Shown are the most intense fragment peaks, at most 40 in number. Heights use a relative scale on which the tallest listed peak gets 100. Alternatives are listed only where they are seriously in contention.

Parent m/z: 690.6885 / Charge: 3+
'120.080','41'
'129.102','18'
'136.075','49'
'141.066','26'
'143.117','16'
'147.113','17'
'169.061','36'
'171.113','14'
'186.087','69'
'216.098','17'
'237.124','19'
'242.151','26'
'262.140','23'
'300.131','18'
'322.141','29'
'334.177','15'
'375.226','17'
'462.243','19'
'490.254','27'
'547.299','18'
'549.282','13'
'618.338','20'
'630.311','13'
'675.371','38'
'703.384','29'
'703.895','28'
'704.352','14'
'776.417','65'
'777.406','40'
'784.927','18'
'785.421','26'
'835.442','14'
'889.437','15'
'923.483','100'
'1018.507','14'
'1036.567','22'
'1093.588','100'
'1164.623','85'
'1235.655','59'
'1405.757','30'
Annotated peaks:
immonium F: 120.080
y1-H2O: 129.102
immonium Y: 136.075
GL-CO internal: 143.117
y1: 147.113
b2-NH3: 169.061
GL internal: 171.113
b2: 186.087
NT internal: 216.098
GLA internal: 242.151
y2: 262.140
b3: 300.131
TYG internal: 322.141
YGL internal: 334.177
y3: 375.226
y7(2+): 462.243
y4: 490.254
y9(2+): 547.299
y11(2+): 618.338
y5: 675.371
y13(2+): 703.384
y6: 776.417
y14(2+): 784.927
y15(2+): 835.442
y7: 923.483
y8: 1036.567
y9: 1093.588
y10: 1164.623
y11: 1235.655
y13: 1405.757
Peptide matches:
1. ANNTTYGLAAGLFTK[Carbamidomethyl]DLDK (high)
Modified residues: carbamidomethylation on K15; Elemental formula: C91H144N24O31; Calculated mass: 2069.0429 Da; Mass error: +0.4 ppm; Protein's organism: Mus musculus

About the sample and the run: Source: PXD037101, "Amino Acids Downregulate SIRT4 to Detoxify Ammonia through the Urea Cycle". Species of origin: Mus musculus. The peptides result from digestion with trypsin. Spectra were recorded on Orbitrap Fusion Lumos using HCD fragmentation.